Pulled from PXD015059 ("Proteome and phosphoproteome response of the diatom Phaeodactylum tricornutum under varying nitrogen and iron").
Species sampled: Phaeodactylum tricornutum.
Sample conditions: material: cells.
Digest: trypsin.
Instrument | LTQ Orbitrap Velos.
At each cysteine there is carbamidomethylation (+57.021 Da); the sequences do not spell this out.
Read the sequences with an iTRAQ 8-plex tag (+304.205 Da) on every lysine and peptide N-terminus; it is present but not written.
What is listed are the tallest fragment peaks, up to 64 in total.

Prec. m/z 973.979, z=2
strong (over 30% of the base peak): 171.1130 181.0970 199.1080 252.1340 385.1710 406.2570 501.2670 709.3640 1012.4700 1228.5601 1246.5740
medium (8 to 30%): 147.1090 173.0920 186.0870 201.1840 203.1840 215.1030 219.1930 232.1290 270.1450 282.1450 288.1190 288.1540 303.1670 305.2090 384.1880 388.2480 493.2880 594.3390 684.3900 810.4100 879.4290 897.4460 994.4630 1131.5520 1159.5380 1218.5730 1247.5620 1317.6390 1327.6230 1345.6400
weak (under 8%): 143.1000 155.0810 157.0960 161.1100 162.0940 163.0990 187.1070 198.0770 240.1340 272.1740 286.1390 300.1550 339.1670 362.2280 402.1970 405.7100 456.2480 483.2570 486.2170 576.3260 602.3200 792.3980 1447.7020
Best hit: TSTDTSDFSVTPTANV (secure)
Modifications: only the fixed ones
Formula: C75[13C]7H131N20[15N]O33
Monoisotopic mass: 1945.9423 Da
Intensity explained: 78%
Bonds covered: 13 of 15
Protein: Ribulose bisphosphate carboxylase large chain (rbcL, Q9TK52)
Organism: Phaeodactylum tricornutum
Specificity: one end was not made by the enzyme
Order not shown by the fragments: P12-T13, N15-V16
Assignments: 155.0810 int(TA-H2O) | 171.1130 int(TP-CO) | 173.0920 int(TA) | 181.0970 int(TP-H2O) | 186.0870 int(AN) | 187.1070 int(SV) | 199.1080 int(TP) | 215.1030 y2-NH3 | 232.1290 y2 | 252.1340 int(PTA-H2O) | 270.1450 int(PTA) | 282.1450 int(TPT-H2O) | 286.1390 y3-NH3 | 288.1540 int(SVT) | 300.1550 int(TPT) | 303.1670 y3 | 384.1880 int(PTAN) | 406.2570 b1 | 483.2570 y5-H2O | 493.2880 b2 | 501.2670 y5 | 576.3260 b3-H2O | 594.3390 b3 | 602.3200 y6 | 709.3640 b4 | 792.3980 b5-H2O | 810.4100 b5 | 879.4290 b6-H2O | 897.4460 b6 | 994.4630 b7-H2O | 1012.4700 b7 | 1131.5520 a8 | 1159.5380 b8 | 1218.5730 a9 | 1228.5601 b9-H2O | 1246.5740 b9 | 1317.6390 a10 | 1327.6230 b10-H2O | 1345.6400 b10